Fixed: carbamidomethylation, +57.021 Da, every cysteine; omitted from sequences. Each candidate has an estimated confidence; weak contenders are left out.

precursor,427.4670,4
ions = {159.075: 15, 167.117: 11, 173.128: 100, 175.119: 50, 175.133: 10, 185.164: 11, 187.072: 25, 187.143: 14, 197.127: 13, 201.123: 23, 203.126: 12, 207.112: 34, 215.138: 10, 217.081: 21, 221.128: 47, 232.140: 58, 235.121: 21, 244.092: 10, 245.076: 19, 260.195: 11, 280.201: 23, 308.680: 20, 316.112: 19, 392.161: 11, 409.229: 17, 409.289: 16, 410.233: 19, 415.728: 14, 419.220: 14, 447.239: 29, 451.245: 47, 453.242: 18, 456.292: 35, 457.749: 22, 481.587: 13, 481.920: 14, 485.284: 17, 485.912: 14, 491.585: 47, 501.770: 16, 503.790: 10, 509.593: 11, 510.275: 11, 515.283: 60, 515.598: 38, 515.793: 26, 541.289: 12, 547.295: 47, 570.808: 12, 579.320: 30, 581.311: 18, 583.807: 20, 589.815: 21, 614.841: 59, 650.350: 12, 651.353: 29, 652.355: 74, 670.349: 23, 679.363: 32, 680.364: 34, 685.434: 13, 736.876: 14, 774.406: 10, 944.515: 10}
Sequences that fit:
  YADEAQKAVDRLDGR (99%)
Mods: none | Theoretical neutral mass: 1705.8384 Da | Explained intensity: 32% | Bonds covered: 9 of 14 | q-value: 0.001 | Measured neutral mass: 1705.839 Da
Peaks accounted for: 175.119 (y1+); 207.112 (a2+); 232.140 (y2+); 308.680 (y5++); 316.112 (int. ADE); 410.233 (y11+++); 415.728 (y7++); 451.245 (y8++); 453.242 (y12+++); 491.585 (y13+++); 570.808 (y10-NH3++); 579.320 (y10++); 614.841 (y11++); 670.349 (y12-H2O++); 679.363 (y12++); 736.876 (y13++)

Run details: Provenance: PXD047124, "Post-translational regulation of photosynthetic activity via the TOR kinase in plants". Species: Nicotiana benthamiana. The digestion used trypsin. Spectra were recorded on Q Exactive using HCD fragmentation.